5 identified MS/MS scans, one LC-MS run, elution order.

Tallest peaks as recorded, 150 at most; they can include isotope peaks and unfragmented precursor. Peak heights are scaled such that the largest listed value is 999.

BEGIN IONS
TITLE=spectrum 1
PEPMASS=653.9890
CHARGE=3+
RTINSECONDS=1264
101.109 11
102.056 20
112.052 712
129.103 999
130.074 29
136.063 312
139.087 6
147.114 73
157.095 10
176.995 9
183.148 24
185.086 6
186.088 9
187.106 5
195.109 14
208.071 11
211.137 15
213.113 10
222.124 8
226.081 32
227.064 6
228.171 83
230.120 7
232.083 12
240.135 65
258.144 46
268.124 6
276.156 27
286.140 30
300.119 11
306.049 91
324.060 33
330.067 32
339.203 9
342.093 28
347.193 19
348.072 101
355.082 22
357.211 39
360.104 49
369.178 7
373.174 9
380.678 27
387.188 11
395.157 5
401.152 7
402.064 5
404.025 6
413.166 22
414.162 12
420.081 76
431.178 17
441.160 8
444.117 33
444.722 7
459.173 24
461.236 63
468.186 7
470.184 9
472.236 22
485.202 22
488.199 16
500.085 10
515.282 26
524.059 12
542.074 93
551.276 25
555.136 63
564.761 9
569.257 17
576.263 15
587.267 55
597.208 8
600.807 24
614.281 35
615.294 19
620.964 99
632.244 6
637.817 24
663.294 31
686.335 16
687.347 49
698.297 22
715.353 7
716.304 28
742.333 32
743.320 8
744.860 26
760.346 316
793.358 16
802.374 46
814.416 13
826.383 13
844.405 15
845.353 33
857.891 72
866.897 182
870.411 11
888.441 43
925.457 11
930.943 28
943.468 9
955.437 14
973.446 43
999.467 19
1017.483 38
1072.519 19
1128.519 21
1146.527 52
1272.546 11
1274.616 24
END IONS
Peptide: VKEDDVKEEKPSDNAEK, high
Cleavages seen: 16 of 16 | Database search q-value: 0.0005
Peak labels:
m/z 147.114: y1
m/z 276.156: y2
m/z 347.193: y3
m/z 461.236: y4
m/z 576.263: y5
m/z 663.294: y6
m/z 760.346: y7
m/z 380.678: y7++
m/z 888.441: y8
m/z 444.722: y8++
m/z 1017.483: y9
m/z 1146.527: y10
m/z 1274.616: y11
m/z 637.817: y11++
m/z 687.347: y12++
m/z 744.860: y13++
m/z 802.374: y14++
m/z 866.897: y15++
m/z 930.943: y16++
m/z 620.964: y16+++
m/z 228.171: b2
m/z 357.211: b3
m/z 472.236: b4
m/z 587.267: b5
m/z 686.335: b6
m/z 943.468: b8
m/z 1072.519: b9
m/z 600.807: b10++
m/z 129.103: y1-H2O
m/z 258.144: y2-H2O
m/z 742.333: y7-H2O
m/z 743.320: y7-NH3
m/z 999.467: y9-H2O
m/z 1128.519: y10-H2O
m/z 564.761: y10-H2O++
m/z 857.891: y15-H2O++
m/z 339.203: b3-H2O
m/z 569.257: b5-H2O
m/z 925.457: b8-H2O
m/z 300.119: internal PSD
m/z 342.093: internal EDD-H2O
m/z 360.104: internal EDD
m/z 369.178: internal KEE-H2O
m/z 373.174: internal KED
m/z 387.188: internal KEE
m/z 414.162: internal PSDN
m/z 459.173: internal EDDV
m/z 485.202: internal PSDNA
m/z 488.199: internal KEDD
m/z 515.282: internal KEEK
m/z 101.109: Imm-K
m/z 102.056: Imm-E

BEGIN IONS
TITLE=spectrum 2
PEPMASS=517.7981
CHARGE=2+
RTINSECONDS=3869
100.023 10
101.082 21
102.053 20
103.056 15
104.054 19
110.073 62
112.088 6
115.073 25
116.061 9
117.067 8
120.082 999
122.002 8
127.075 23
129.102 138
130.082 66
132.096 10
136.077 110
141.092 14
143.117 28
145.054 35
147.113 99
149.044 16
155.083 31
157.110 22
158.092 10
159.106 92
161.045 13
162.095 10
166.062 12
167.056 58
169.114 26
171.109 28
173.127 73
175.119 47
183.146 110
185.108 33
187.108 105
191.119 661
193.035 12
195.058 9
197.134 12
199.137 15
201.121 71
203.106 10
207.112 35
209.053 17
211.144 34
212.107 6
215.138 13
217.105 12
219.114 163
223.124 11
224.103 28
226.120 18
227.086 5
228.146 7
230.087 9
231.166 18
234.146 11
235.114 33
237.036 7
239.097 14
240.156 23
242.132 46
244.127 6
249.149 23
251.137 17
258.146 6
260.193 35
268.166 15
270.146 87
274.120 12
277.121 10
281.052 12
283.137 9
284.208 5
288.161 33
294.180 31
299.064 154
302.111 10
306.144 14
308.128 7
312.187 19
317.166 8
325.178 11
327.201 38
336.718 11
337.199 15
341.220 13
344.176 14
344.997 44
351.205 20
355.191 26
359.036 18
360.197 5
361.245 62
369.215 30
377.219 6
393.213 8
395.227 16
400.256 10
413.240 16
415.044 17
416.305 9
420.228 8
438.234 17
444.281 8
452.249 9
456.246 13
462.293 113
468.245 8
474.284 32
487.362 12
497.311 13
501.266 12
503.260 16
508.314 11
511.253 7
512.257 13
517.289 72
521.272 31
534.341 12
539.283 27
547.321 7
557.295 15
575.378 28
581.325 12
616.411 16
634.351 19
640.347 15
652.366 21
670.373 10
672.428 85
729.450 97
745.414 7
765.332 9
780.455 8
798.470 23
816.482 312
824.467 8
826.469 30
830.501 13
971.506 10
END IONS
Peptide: AFSGPITTLK, high
Cleavages seen: 8 of 9 | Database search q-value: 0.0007
Peak labels:
m/z 147.113: y1
m/z 260.193: y2
m/z 361.245: y3
m/z 462.293: y4
m/z 575.378: y5
m/z 672.428: y6
m/z 336.718: y6++
m/z 729.450: y7
m/z 816.482: y8
m/z 219.114: b2
m/z 306.144: b3
m/z 129.102: y1-H2O
m/z 444.281: y4-H2O
m/z 798.470: y8-H2O
m/z 191.119: a2
m/z 155.083: internal GP
m/z 211.144: internal PI
m/z 215.138: internal IT
m/z 268.166: internal GPI
m/z 369.215: internal GPIT
m/z 413.240: internal PITT
m/z 120.082: Imm-F

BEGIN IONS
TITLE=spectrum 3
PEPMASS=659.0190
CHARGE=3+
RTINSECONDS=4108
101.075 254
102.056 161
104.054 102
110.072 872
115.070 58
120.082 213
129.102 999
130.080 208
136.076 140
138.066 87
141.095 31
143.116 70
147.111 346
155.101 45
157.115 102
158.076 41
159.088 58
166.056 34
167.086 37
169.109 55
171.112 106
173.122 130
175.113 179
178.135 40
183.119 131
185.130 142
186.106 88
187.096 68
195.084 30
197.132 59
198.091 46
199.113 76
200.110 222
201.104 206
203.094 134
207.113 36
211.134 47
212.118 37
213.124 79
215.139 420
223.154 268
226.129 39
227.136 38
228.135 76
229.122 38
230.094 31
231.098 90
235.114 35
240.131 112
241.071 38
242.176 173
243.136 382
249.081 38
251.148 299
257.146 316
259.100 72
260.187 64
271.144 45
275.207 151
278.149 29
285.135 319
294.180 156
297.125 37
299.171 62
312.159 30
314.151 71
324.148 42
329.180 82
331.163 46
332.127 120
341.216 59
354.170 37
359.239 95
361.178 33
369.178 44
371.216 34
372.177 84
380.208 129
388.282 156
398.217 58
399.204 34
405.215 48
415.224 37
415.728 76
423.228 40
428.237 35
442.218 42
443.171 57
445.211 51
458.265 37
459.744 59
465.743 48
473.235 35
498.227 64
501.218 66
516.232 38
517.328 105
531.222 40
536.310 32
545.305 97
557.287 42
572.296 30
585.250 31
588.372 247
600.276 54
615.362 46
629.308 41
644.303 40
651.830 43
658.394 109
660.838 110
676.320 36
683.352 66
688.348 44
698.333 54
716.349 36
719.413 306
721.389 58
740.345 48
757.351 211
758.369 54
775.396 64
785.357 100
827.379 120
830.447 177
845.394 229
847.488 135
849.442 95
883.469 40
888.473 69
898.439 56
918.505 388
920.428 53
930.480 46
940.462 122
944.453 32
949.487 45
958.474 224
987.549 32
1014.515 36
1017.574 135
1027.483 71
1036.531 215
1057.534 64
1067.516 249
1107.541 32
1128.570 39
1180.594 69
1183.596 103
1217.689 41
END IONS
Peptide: LEEEKESIVAQMAELKK, high
Cleavages seen: 14 of 16 | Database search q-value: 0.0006
Peak labels:
m/z 147.111: y1
m/z 275.207: y2
m/z 517.328: y4
m/z 588.372: y5
m/z 719.413: y6
m/z 918.505: y8
m/z 1017.574: y9
m/z 1217.689: y11
m/z 243.136: b2
m/z 372.177: b3
m/z 501.218: b4
m/z 629.308: b5
m/z 845.394: b7
m/z 958.474: b8
m/z 1057.534: b9
m/z 1128.570: b10
m/z 129.102: y1-H2O
m/z 830.447: y7-NH3
m/z 415.728: y7-NH3++
m/z 354.170: b3-H2O
m/z 740.345: b6-H2O
m/z 827.379: b7-H2O
m/z 940.462: b8-H2O
m/z 215.139: a2
m/z 930.480: a8
m/z 299.171: internal VAQ
m/z 332.127: internal MAE
m/z 445.211: internal MAEL
m/z 458.265: internal KESI
m/z 516.232: internal EEEK
m/z 102.056: Imm-E
m/z 104.054: Imm-M

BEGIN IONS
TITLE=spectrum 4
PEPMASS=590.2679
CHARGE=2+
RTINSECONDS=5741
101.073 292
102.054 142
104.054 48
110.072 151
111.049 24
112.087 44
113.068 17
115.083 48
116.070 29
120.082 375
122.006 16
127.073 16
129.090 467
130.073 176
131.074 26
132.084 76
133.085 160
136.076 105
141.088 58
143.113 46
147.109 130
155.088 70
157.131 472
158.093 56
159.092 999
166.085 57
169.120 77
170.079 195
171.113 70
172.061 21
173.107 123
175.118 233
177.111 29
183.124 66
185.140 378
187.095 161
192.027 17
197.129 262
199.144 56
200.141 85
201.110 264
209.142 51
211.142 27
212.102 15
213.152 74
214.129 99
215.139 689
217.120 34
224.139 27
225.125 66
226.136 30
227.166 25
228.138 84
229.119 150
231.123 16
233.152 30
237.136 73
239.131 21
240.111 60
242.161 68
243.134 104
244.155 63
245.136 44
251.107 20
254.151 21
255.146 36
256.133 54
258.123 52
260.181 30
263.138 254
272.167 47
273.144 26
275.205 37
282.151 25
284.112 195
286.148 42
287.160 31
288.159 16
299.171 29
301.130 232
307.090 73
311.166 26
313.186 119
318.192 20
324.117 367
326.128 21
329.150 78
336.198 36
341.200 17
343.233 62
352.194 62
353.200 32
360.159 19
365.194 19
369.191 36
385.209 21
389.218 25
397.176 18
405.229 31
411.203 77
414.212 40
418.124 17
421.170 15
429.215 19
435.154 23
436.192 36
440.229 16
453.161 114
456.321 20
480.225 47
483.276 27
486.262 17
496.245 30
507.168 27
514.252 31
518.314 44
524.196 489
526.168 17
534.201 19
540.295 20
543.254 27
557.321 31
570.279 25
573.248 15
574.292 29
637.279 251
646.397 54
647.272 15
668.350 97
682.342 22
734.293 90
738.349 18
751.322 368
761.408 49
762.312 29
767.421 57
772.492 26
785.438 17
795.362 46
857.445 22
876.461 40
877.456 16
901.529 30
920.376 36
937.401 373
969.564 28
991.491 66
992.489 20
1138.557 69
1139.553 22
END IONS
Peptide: EIWNIAEC(mmts)R, high
Cleavages seen: 7 of 8 | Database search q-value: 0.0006
Peak labels:
m/z 175.118: y1
m/z 324.117: y2
m/z 453.161: y3
m/z 524.196: y4
m/z 637.279: y5
m/z 751.322: y6
m/z 937.401: y7
m/z 243.134: b2
m/z 429.215: b3
m/z 543.254: b4
m/z 158.093: y1-NH3
m/z 307.090: y2-NH3
m/z 435.154: y3-H2O
m/z 507.168: y4-NH3
m/z 734.293: y6-NH3
m/z 920.376: y7-NH3
m/z 225.125: b2-H2O
m/z 411.203: b3-H2O
m/z 102.054: a1
m/z 215.139: a2
m/z 299.171: internal NIA
m/z 414.212: internal IWN
m/z 112.087: Imm-R-NH3
m/z 159.092: Imm-W

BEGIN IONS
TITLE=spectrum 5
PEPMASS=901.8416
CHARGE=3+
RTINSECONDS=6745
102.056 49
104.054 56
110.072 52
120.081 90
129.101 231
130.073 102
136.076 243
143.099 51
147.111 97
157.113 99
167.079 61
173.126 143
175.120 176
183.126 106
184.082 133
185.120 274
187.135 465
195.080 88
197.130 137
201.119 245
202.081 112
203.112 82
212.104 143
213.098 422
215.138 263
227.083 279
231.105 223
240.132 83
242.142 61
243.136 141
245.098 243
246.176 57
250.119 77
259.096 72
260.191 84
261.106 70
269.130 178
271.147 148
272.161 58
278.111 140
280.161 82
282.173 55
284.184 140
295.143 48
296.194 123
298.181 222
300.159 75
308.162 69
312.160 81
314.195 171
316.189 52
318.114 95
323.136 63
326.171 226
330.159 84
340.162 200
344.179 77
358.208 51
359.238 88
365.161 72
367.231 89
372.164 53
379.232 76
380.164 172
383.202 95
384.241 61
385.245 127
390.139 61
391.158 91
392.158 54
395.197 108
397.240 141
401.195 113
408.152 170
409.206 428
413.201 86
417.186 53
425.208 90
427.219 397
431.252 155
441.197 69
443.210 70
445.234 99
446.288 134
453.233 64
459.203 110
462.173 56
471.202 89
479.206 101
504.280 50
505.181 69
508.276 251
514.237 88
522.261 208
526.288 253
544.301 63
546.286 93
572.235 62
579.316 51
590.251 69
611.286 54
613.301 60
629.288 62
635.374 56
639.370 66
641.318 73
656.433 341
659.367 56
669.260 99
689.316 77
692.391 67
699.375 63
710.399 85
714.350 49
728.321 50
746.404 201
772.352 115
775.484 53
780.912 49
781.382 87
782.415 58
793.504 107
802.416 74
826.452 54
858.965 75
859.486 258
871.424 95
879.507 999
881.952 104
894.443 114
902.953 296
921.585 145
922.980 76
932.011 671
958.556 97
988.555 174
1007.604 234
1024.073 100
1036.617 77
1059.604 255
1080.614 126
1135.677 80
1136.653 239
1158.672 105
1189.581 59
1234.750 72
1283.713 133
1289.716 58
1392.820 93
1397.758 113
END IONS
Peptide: ETITVLALPNGAMSAVVDKHPLSVIK, high
Cleavages seen: 15 of 25 | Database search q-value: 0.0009
Peak labels:
m/z 147.111: y1
m/z 656.433: y6
m/z 793.504: y7
m/z 921.585: y8
m/z 1036.617: y9
m/z 1135.677: y10
m/z 1234.750: y11
m/z 1392.820: y13
m/z 826.452: y16++
m/z 932.011: y18++
m/z 988.555: y19++
m/z 1024.073: y20++
m/z 1080.614: y21++
m/z 344.179: b3
m/z 445.234: b4
m/z 544.301: b5
m/z 129.101: y1-H2O
m/z 215.138: y4-NH3++
m/z 775.484: y7-H2O
m/z 326.171: b3-H2O
m/z 427.219: b4-H2O
m/z 526.288: b5-H2O
m/z 639.370: b6-H2O
m/z 710.399: b7-H2O
m/z 102.056: a1
m/z 316.189: a3
m/z 340.162: internal PNGA
m/z 385.245: internal TVLA
m/z 471.202: internal PNGAM
m/z 104.054: Imm-M
m/z 110.072: Imm-H

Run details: Organism(s): Solanum tuberosum. Lyophilized tuber tissue solubilized in ammonium bicarbonate/SDS, acetone precipitated, Lys-C and trypsin digested; nanoACQUITY BEH C18 nano-LC (5-35% acetonitrile, 180 min) coupled to Q Exactive, data-dependent MS/MS. Recorded for this sample: material: tuber tissue. For digestion, trypsin was used. The mass spectrometer used for acquisition was Q Exactive.